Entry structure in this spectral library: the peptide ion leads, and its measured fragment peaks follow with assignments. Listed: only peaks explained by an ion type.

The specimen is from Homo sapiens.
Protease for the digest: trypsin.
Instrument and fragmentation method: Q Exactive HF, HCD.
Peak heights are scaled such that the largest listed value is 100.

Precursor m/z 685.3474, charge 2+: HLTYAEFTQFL
101.071 ... 8 <Q immonium>
102.055 ... 6 <E immonium>
110.072 ... 18 <H immonium>
120.081 ... 100 <F immonium>
132.102 ... 6 <y1>
136.076 ... 9 <Y immonium>
201.087 ... 3 <internal AE>
223.157 ... 6 <a2>
230.113 ... 9 <internal TQ>
235.107 ... 6 <internal YA>
251.150 ... 11 <b2>
279.171 ... 24 <y2>
377.182 ... 3 <internal FTQ>
389.215 ... 4 <y3-H2O>
473.226 ... 10 <b8-H2O²⁺>
482.235 ... 4 <b8²⁺>
515.259 ... 4 <b4>
586.297 ... 11 <b5>
697.329 ... 4 <b6-H2O>
715.341 ... 34 <b6>
834.416 ... 5 <a7>
844.397 ... 4 <b7-H2O>
862.411 ... 17 <b7>
945.447 ... 10 <b8-H2O>
963.455 ... 7 <b8>
1073.515 ... 6 <b9-H2O>
1091.516 ... 11 <b9>
Conf.: 0.99

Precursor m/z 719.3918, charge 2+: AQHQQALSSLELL
101.071 ... 45 <Q immonium>
102.055 ... 33 <E immonium>
110.071 ... 25 <H immonium>
132.102 ... 27 <y1>
157.133 ... 12 <internal AL-CO>
173.128 ... 24 <internal LS-CO>
185.128 ... 15 <internal AL>
201.124 ... 27 <internal LS>
215.139 ... 28 <internal LE-CO>
243.134 ... 51 <internal LE>
245.186 ... 85 <y2>
266.124 ... 11 <internal QH>
330.167 ... 18 <internal SLE>
337.162 ... 12 <b3>
356.219 ... 12 <y3-H2O>
389.203 ... 25 <b7²⁺>
417.198 ... 23 <internal SSLE>
432.723 ... 11 <b8²⁺>
465.222 ... 26 <b4>
467.233 ... 44 <b9-H2O²⁺>
476.237 ... 13 <b9²⁺>
523.776 ... 38 <b10-H2O²⁺>
524.270 ... 18 <b10-NH3²⁺>
593.282 ... 33 <b5>
664.314 ... 60 <b6>
777.400 ... 100 <b7>
846.420 ... 24 <b8-H2O>
864.434 ... 33 <b8>
933.453 ... 78 <b9-H2O>
951.461 ... 43 <b9>
1064.549 ... 26 <b10>
1193.594 ... 98 <b11>
Conf.: 0.99